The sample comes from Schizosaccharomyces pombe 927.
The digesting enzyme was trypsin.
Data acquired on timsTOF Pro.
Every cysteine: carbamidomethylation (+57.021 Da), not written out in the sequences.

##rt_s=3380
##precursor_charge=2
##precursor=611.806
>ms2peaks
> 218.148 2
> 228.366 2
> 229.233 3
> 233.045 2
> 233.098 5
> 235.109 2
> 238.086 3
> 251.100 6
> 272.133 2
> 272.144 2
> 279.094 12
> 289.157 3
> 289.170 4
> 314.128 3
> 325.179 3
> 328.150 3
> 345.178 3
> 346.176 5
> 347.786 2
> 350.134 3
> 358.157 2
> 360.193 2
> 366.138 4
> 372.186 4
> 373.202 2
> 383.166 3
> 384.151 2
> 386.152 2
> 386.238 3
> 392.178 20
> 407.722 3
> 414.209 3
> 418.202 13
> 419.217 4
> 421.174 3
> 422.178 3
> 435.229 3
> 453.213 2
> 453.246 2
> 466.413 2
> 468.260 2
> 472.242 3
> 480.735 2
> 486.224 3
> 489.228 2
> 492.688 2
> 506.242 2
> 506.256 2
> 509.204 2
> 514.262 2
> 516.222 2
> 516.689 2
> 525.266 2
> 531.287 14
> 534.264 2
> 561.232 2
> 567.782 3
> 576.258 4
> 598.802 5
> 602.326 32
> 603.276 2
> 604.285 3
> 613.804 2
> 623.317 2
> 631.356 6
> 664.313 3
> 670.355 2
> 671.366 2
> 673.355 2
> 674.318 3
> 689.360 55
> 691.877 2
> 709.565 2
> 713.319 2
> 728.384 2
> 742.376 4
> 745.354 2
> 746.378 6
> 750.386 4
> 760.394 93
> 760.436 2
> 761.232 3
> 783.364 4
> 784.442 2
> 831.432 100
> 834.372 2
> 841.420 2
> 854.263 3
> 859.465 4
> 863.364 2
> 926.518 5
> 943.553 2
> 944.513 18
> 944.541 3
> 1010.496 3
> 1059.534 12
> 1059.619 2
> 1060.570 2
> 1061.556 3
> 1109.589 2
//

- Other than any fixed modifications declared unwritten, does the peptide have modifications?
  No, none to report.

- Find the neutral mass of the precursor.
  1221.597 Da, where the mass equals 2 times (m/z − 1.00728).

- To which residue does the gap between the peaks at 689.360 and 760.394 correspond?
  Measured gap 71.034 versus residue mass 71.037: a match to alanine (A).

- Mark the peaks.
  289.157 [y_2 +NR]; 418.202 [y_3 +E]; 531.287 [y_4 +I]; 602.326 [y_5 +A]; 689.360 [y_6 +S]; 345.178 [y_6++]; 760.394 [y_7 +A]; 831.432 [y_8 +A]; 944.513 [y_9 +I]; 1059.534 [y_10 +D]; 279.094 [b_2 +YD]; 392.178 [b_3 +I]; 534.264 [b_5 +AA]; 272.133 [y_2-NH3]; 514.262 [y_4-NH3]; 742.376 [y_7-H2O]; 372.186 [y_7-NH3++]; 926.518 [y_9-H2O]; 603.276 [b_6-H2O]; 674.318 [b_7-H2O]; 251.100 [a_2]; 506.256 [a_5]

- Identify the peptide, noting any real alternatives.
  YDIAASAIENR
Assignment confidence: 99%